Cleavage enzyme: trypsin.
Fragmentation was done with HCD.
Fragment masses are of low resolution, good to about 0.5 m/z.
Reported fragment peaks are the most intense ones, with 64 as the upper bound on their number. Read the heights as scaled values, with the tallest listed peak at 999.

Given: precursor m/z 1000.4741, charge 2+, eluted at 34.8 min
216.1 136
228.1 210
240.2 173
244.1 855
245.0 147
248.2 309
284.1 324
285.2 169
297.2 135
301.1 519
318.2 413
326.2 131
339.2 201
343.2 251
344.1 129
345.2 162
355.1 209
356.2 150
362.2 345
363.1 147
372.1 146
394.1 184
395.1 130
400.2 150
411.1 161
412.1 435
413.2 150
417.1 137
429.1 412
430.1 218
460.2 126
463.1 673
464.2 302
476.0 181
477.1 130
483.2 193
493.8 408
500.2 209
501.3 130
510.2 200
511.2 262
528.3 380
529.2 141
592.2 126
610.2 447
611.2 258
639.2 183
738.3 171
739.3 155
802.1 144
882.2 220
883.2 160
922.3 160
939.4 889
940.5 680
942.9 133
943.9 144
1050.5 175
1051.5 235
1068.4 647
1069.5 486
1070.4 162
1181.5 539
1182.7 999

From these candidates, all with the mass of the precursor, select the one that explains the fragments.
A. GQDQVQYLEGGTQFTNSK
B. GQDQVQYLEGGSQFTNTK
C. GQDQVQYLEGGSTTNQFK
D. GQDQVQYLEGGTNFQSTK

B.

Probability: 0.99
Labelled peaks: 248.2 (y2); 284.1 (b3-NH3); 301.1 (b3); 362.2 (y3); 411.1 (b4-H2O); 412.1 (b4-NH3); 413.2 (b4-NH3 13C); 429.1 (b4); 463.1 (y4); 500.2 (a5); 510.2 (b5-H2O); 511.2 (b5-NH3); 528.3 (b5); 529.2 (b5 13C); 592.2 (y5-H2O); 610.2 (y5); 639.2 (b6-NH3); 738.3 (y6); 882.2 (y8); 883.2 (y8 13C); 922.3 (y9-NH3); 939.4 (y9); 940.5 (y9 13C); 1050.5 (y10-H2O); 1051.5 (y10-NH3); 1068.4 (y10); 1069.5 (y10 13C); 1181.5 (y11)